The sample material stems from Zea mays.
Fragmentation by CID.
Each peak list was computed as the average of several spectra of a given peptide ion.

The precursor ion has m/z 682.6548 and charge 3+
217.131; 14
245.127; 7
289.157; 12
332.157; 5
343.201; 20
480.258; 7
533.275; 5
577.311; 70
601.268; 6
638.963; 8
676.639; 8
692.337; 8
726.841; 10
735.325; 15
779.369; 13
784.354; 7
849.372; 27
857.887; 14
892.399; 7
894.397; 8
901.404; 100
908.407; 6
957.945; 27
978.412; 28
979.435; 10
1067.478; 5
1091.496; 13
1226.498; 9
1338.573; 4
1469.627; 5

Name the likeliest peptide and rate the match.
* MLSFDRPGYAESDPHPAR [99%]

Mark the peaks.
343.201	y3
480.258	y4
577.311	y5
289.157	y5²⁺
692.337	y6
779.369	y7
908.407	y8
979.435	y9
726.841	y13²⁺
784.354	y14²⁺
857.887	y15²⁺
901.404	y16²⁺
601.268	y16³⁺
957.945	y17²⁺
638.963	y17³⁺
245.127	b2
332.157	b3
1067.478	b9
1469.627	b13
849.372	y15-NH3²⁺
217.131	a2
676.639	p-H2O³⁺